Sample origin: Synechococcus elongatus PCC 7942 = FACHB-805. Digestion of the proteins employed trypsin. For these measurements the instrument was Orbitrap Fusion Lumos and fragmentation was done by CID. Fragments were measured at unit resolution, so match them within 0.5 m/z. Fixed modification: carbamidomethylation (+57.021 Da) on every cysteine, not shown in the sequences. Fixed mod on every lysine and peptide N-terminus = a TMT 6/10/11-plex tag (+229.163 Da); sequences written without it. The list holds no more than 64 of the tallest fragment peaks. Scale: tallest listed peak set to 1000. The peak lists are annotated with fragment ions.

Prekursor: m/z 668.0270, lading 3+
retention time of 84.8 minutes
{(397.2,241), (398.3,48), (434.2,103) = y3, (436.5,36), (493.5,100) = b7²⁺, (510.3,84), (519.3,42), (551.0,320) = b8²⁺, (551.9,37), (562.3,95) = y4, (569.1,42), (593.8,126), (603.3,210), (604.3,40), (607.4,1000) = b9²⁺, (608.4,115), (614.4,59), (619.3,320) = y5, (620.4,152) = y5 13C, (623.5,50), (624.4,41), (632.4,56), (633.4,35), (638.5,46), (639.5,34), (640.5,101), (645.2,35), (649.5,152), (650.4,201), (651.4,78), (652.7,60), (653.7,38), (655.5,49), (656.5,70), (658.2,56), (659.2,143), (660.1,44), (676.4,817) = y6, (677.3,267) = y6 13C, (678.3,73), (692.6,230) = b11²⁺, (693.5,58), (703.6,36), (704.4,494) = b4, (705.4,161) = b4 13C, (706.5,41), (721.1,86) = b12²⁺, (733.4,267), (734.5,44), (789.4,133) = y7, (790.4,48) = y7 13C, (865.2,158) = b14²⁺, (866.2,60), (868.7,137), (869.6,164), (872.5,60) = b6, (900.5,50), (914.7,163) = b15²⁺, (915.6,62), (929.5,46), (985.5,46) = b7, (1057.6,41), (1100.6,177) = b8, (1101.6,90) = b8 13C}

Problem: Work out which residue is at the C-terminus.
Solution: R = arginine.

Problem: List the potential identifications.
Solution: {"M[+15.9949]DVIPAIDLLGGQCVR": "99%"}

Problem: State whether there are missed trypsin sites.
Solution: No missed sites.